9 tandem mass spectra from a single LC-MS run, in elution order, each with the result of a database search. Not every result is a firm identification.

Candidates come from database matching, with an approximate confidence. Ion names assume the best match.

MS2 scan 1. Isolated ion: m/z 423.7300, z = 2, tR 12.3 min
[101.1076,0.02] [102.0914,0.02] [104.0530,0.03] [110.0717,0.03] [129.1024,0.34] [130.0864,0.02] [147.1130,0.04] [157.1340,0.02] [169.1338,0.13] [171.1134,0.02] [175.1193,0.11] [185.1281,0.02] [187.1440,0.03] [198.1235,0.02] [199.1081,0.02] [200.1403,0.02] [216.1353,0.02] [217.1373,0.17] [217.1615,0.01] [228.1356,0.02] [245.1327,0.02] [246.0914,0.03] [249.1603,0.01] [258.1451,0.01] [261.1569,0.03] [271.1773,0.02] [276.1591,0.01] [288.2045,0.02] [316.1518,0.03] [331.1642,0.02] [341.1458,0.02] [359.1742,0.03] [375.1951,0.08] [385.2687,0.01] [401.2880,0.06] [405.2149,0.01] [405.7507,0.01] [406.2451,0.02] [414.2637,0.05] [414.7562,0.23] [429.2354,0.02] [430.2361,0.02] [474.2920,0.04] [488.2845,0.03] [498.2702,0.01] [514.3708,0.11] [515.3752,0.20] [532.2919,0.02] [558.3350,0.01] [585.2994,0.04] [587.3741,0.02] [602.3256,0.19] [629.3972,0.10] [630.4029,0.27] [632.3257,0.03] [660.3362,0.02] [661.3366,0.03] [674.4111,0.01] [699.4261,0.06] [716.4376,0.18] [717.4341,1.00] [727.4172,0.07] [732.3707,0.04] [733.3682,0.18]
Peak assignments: y1-H2O at 129.1024, y5 at 602.3256, y6 at 733.3682, a2 at 217.1373, y3 at 375.1951, y5-NH3 at 585.2994, y1 at 147.1130, immonium M at 104.0530, y4 at 488.2845, y2 at 261.1569, b3 at 359.1742, b2 at 245.1327, immonium K at 101.1076, y1-NH3 at 130.0864
What it could be: {"IMNINNK": "toss-up", "LMNINNK": "toss-up"}
These differ only by I and L, which have the same mass.
Measured neutral mass: 845.445 Da

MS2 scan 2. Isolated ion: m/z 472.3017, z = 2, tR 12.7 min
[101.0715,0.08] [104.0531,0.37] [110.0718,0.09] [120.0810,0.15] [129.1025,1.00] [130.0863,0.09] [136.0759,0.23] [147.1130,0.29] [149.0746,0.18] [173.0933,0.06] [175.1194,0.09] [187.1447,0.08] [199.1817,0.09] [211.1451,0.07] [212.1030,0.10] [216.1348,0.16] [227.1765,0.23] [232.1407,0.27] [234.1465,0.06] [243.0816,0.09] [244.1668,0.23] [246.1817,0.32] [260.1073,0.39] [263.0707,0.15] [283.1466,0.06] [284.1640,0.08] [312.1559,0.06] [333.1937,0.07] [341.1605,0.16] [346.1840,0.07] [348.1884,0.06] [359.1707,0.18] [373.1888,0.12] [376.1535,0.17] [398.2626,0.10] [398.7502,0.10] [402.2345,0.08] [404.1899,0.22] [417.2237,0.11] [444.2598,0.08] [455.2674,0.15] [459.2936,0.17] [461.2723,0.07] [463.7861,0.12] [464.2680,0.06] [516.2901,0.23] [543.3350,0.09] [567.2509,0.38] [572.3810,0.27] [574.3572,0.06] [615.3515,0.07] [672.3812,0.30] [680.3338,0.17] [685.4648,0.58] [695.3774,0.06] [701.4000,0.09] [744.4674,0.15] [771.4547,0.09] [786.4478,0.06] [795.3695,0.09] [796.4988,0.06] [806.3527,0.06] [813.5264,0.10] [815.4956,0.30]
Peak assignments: y1-H2O at 129.1025, y8 at 815.4956, y1 at 147.1130, y2-H2O at 216.1348, y7 at 744.4674, precursor-NH3++ at 463.7861, y1-NH3 at 130.0863, y4 at 461.2723, y2 at 234.1465, y5 at 574.3572, y3 at 348.1884
What it could be: {"KAGLLLNSK": "toss-up", "KAGILLNSK": "toss-up"}
These differ only by I and L, which have the same mass.
Measured neutral mass: 942.589 Da
Probably co-isolated: M[Oxidation]DLYGDGR/2 at m/z 471.71, with y1 at 175.1194, y2 at 232.1407, b2 at 263.0707, b3 at 376.1535, y4 at 404.1899, y5 at 567.2509, y6 at 680.3338, y7 at 795.3695

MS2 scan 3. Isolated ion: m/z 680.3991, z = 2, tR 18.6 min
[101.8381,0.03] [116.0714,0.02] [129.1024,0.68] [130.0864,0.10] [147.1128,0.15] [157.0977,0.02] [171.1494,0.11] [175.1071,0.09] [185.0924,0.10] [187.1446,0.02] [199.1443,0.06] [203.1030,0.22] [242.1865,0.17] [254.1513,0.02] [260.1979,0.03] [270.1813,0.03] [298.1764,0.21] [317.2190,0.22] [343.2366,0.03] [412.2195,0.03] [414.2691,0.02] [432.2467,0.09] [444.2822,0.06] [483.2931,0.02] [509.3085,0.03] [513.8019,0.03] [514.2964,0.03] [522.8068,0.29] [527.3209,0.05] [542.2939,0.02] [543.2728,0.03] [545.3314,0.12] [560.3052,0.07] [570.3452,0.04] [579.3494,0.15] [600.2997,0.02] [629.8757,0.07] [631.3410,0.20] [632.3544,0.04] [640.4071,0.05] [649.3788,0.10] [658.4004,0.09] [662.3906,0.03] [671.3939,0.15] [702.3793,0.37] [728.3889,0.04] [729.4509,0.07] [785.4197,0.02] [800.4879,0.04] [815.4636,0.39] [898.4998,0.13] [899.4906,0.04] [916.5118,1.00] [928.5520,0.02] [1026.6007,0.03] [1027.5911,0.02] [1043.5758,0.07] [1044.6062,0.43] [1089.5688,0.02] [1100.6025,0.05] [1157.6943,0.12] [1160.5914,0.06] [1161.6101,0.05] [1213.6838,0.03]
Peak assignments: y9 at 916.5118, y1-H2O at 129.1024, y10 at 1044.6062, y8 at 815.4636, y7 at 702.3793, y10++ at 522.8068, y3 at 317.2190, b2 at 203.1030, b3-H2O at 298.1764, y6 at 631.3410, y2-H2O at 242.1865, y11++ at 579.3494, precursor-H2O++ at 671.3939, y1 at 147.1128, y9-H2O at 898.4998, y11 at 1157.6943, b5 at 545.3314, b2-H2O at 185.0924, y1-NH3 at 130.0864, y4 at 432.2467, a2 at 175.1071, y12++ at 629.8757, y5 at 560.3052, b7 at 729.4509, b10 at 1043.5758, b4 at 444.2822, b5-H2O at 527.3209, b11 at 1100.6025, b6-H2O at 640.4071, y9-NH3 at 899.4906, y11-H2O++ at 570.3452, b8 at 800.4879, y10-H2O at 1026.6007, int(TIK) at 343.2366, y10-NH3++ at 514.2964, y2 at 260.1979, b12 at 1213.6838, y10-H2O++ at 513.8019, y5-NH3 at 543.2728, int(KTLA) at 414.2691, y5-H2O at 542.2939, b9 at 928.5520
What it could be: {"TTIKTLAAQDGLK": "near certain"}
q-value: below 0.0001 | Protein: Glutamine synthetase (glnA, O59648) | Taxon: Methanococcus maripaludis | Measured neutral mass: 1358.784 Da

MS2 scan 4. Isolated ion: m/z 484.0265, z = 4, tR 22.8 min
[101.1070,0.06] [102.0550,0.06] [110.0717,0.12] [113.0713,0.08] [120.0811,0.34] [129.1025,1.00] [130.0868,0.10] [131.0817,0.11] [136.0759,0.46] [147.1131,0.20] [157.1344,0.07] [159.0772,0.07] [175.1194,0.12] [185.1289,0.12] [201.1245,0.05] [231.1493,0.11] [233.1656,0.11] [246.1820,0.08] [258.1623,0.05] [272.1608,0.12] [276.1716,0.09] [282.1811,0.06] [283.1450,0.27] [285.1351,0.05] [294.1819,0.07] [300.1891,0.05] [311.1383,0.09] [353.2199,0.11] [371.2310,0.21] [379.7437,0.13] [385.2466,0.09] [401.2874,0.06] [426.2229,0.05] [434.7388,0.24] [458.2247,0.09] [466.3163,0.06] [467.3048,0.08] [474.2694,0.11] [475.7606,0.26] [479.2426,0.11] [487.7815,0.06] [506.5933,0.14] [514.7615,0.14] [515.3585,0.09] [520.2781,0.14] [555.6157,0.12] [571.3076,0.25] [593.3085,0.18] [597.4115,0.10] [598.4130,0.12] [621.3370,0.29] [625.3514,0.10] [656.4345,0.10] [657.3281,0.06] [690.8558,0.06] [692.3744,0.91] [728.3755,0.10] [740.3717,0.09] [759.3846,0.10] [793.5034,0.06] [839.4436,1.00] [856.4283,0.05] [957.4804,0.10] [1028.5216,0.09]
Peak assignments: y1-H2O at 129.1025, b5 at 571.3076, y1 at 147.1131, immonium H at 110.0717, y1-NH3 at 130.0868, y11++ at 625.3514, y6 at 656.4345, b4 at 458.2247, y2 at 246.1820, a1 at 101.1070, immonium E at 102.0550
What it could be: {"KAEELLDQNVHPTIVVK": "very likely"}
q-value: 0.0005 | Measured neutral mass: 1932.077 Da
Probably co-isolated: YFIATQAHPEFK/3 at m/z 484.58, with y2 at 294.1819, b2 at 311.1383, y4 at 520.2781, y6 at 728.3755, y7 at 856.4283, y8 at 957.4804, y9 at 1028.5216

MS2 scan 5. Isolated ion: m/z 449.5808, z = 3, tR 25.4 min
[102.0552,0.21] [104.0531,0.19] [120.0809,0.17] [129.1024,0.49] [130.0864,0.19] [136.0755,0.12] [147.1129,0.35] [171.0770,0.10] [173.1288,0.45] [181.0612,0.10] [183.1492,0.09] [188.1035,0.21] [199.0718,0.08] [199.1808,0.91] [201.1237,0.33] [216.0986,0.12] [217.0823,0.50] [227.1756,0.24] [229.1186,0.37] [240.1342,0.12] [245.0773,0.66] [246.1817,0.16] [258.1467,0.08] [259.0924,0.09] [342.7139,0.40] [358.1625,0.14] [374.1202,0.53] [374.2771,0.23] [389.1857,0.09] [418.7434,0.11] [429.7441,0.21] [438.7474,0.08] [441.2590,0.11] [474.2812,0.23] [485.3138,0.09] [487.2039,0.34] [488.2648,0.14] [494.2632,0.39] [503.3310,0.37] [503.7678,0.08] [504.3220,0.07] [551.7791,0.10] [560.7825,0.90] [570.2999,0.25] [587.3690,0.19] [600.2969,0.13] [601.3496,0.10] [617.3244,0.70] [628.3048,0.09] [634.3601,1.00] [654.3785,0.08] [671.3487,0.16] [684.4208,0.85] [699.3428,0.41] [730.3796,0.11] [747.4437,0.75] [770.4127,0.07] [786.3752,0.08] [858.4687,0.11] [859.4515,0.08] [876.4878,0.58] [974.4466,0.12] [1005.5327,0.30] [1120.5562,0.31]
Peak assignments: y5 at 634.3601, a2 at 199.1808, y9++ at 560.7825, y6 at 747.4437, y10++ at 617.3244, int(DE) at 245.0773, y7 at 876.4878, int(DEE) at 374.1202, int(DE-CO) at 217.0823, y1-H2O at 129.1024, y8-H2O++ at 494.2632, int(LD) at 229.1186, y1 at 147.1129, int(LDEE) at 487.2039, int(LD-CO) at 201.1237, y9 at 1120.5562, y8 at 1005.5327, b2 at 227.1756, y3 at 374.2771, immonium E at 102.0552, y7-H2O++ at 429.7441, y1-NH3 at 130.0864, immonium M at 104.0531, y2 at 246.1817, int(LDE) at 358.1625, int(EK-H2O) at 240.1342, y7-H2O at 858.4687, y9-H2O++ at 551.7791, int(EE) at 259.0924, int(MEK) at 389.1857, y4-H2O at 485.3138, int(EK) at 258.1467, y7++ at 438.7474
What it could be: {"ILDEELMEKVK": "near certain"}
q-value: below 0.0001 | Protein: tRNA-guanine(15) transglycosylase (tgtA, Q6LZL5) | Taxon: Methanococcus maripaludis | Measured neutral mass: 1345.721 Da

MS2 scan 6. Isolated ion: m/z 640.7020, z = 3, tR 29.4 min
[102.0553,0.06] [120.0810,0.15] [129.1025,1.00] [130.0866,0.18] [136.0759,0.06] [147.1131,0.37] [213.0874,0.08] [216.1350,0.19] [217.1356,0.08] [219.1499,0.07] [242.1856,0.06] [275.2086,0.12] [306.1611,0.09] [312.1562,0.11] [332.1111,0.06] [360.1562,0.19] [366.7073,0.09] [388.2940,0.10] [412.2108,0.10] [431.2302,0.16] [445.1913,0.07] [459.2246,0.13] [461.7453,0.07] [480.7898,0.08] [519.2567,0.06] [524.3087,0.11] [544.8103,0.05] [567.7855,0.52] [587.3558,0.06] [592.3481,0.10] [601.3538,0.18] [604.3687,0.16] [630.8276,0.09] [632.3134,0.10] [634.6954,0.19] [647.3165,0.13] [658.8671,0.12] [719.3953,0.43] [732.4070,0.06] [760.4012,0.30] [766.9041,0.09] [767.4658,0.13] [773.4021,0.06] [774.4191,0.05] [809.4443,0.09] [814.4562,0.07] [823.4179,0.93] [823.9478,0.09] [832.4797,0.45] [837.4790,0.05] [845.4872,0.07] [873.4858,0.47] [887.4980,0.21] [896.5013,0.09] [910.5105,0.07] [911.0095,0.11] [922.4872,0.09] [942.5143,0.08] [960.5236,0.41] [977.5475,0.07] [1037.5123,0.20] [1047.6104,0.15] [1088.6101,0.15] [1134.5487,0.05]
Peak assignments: y1-H2O at 129.1025, b7 at 873.4858, y7 at 832.4797, y6 at 719.3953, b8 at 960.5236, y1 at 147.1131, b6 at 760.4012, b15++ at 887.4980, int(SK) at 216.1350, precursor-H2O+++ at 634.6954, y1-NH3 at 130.0866, b10++ at 601.3538, y5 at 604.3687, immonium F at 120.0810, b9 at 1088.6101, y9 at 1047.6104, b5 at 647.3165, b11++ at 658.8671, y2 at 275.2086, y15++ at 911.0095, y9++ at 524.3087, b10-H2O++ at 592.3481, y3 at 388.2940, b13++ at 766.9041, b8-H2O at 942.5143, y8++ at 480.7898, a2 at 219.1499, int(IDSE) at 445.1913, a7 at 845.4872, int(KI) at 242.1856, int(DSE) at 332.1111, immonium E at 102.0553, a6 at 732.4070, y14++ at 837.4790, b9++ at 544.8103
What it could be: {"VFDREILSKIDSELKK": "near certain"}
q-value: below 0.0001 | Protein: Bifunctional short chain isoprenyl diphosphate synthase (idsA, Q6M172) | Taxon: Methanococcus maripaludis | Measured neutral mass: 1919.084 Da

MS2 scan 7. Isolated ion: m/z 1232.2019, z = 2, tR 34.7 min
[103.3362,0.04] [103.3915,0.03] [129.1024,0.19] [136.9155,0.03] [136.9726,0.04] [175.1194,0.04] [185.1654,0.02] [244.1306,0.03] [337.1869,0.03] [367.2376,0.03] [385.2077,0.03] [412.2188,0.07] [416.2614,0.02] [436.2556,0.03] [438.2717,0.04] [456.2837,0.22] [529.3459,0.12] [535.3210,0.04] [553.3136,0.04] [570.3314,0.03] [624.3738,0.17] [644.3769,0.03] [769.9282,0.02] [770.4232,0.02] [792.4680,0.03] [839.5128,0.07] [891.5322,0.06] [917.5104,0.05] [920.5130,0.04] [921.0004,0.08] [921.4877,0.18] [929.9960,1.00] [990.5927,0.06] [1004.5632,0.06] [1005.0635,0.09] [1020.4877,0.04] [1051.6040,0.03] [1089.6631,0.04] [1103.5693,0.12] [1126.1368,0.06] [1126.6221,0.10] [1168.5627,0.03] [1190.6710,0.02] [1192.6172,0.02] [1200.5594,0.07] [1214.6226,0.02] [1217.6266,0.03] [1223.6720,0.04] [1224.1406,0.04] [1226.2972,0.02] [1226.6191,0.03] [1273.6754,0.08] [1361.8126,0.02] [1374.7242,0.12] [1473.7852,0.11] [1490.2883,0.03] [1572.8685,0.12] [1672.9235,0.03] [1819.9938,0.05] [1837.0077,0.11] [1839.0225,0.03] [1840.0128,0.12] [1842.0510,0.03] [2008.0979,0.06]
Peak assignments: b4 at 456.2837, b6 at 624.3738, y13 at 1374.7242, y18 at 1840.0128, y4 at 529.3459, y10 at 1103.5693, y15 at 1572.8685, y14 at 1473.7852, y20++ isotope at 1005.0635, y12 at 1273.6754, int(KDPA) at 412.2188, b10 at 990.5927, b9 at 891.5322, y20 at 2008.0979, y20++ at 1004.5632, y22++ at 1126.1368, b19 at 1819.9938, y8 at 917.5104, precursor-NH3++ at 1223.6720, y18++ at 920.5130, b4-H2O at 438.2717, b11 at 1089.6631, b5-H2O at 535.3210, y1 at 175.1194, int(KD) at 244.1306, y5 at 644.3769, b8 at 792.4680, int(PAPA) at 337.1869, int(PAPAV) at 436.2556, a2 at 185.1654, y3 at 416.2614
What it could be: {"VLKDPAPAVVVTGLGESSVDLQLR": "near certain"}
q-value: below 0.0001 | Protein: Putative mechanosensitive ion channel (MMP1486, Q6LX66) | Taxon: Methanococcus maripaludis | Measured neutral mass: 2462.389 Da

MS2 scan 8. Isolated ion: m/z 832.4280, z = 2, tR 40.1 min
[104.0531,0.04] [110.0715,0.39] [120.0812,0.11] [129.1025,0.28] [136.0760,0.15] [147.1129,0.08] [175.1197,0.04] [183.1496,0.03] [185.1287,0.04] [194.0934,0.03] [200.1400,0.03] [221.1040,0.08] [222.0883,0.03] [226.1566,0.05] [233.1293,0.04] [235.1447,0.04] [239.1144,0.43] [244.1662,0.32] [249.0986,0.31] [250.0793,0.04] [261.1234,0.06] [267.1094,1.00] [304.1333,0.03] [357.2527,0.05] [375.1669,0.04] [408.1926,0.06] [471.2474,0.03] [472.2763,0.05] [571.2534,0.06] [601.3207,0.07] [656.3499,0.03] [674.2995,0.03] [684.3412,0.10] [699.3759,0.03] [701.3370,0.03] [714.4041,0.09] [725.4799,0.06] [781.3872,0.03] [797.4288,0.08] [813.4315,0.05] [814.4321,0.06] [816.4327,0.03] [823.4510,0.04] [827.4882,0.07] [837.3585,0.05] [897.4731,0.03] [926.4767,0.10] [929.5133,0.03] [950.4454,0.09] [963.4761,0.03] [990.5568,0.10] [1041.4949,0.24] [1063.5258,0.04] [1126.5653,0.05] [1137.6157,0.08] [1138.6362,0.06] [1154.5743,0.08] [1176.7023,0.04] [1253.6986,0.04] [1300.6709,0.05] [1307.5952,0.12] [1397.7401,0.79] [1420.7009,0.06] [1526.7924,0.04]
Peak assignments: b2 at 267.1094, y11 at 1397.7401, a2 at 239.1144, immonium H at 110.0715, y2 at 244.1662, b2-H2O at 249.0986, y1-H2O at 129.1025, immonium Y at 136.0760, b10 at 1307.5952, immonium F at 120.0812, int(PYFYL) at 684.3412, y8 at 990.5568, b7 at 950.4454, y6 at 714.4041, int(PYFYLL) at 797.4288, y9 at 1137.6157, y1 at 147.1129, y7 at 827.4882, y5 at 601.3207, b11 at 1420.7009, int(PYFY) at 571.2534, int(PYF) at 408.1926, int(PY) at 261.1234, y4 at 472.2763, b6 at 837.3585, y10 at 1300.6709, y2-H2O at 226.1566, y3 at 357.2527, y12 at 1526.7924, b8 at 1063.5258, int(PY-CO) at 233.1293, int(LLED) at 471.2474, b5 at 674.2995, y11++ at 699.3759
What it could be: {"HEPYFYLLEDLPK": "near certain"}
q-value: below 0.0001 | Protein: DUF356 domain-containing protein (MMP1473, Q6LX79) | Taxon: Methanococcus maripaludis | Measured neutral mass: 1662.841 Da

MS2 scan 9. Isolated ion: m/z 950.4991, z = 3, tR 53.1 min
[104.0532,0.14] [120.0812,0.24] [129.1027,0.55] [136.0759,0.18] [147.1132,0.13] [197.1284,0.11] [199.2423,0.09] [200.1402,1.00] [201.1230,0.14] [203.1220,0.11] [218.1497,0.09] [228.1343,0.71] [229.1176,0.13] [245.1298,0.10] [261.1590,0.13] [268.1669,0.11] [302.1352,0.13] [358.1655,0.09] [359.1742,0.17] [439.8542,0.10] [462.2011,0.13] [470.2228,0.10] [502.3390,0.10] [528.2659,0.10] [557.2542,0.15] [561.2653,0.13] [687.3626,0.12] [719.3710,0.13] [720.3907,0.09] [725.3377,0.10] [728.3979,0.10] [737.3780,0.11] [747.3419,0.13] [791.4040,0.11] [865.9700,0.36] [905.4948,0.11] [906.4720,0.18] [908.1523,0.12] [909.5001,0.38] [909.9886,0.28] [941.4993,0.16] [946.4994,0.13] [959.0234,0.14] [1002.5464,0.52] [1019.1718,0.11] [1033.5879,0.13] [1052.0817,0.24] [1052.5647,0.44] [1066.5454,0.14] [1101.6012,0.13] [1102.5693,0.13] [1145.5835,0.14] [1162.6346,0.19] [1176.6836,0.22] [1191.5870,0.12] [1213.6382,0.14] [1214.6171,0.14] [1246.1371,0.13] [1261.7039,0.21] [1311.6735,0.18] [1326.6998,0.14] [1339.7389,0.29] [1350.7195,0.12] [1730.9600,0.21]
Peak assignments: a2 at 200.1402, b2 at 228.1343, y1-H2O at 129.1027, y19++ at 1002.5464, y17++ at 909.5001, y16++ at 865.9700, immonium F at 120.0812, y20++ at 1052.0817, y11 at 1261.7039, y16 at 1730.9600, y10 at 1162.6346, y25++ at 1311.6735, b3 at 359.1742, int(VE-CO) at 201.1230, y18++ at 959.0234, immonium M at 104.0532, int(VE) at 229.1176, y1 at 147.1132, b7 at 747.3419, int(SDV) at 302.1352, y2 at 261.1590, y21++ at 1101.6012, y24++ at 1246.1371, y9 at 1033.5879, int(PESGV) at 470.2228, y4 at 502.3390
What it could be: {"NIMSSDVVSVSPESGVVEAFEALLKNK": "near certain"}
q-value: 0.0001 | Protein: Conserved hypothetical archaeal protein with 2 CBS domains (MMP0407, Q6M064) | Taxon: Methanococcus maripaludis | Measured neutral mass: 2848.475 Da

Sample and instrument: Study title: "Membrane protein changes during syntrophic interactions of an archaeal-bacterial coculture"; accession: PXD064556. The study covers Nitratidesulfovibrio vulgaris str. Hildenborough and Methanococcus maripaludis S2. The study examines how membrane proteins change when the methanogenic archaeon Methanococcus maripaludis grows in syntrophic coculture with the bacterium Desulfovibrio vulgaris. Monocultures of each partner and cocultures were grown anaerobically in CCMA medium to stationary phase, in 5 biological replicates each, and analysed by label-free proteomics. Experimental condition: treatment: monoculture; material: whole cells; medium: CCMA medium, anaerobic, 37 °C; time: stationary phase. For digestion, trypsin was used. For these measurements the instrument was Orbitrap Exploris 480 and fragmentation was done by HCD.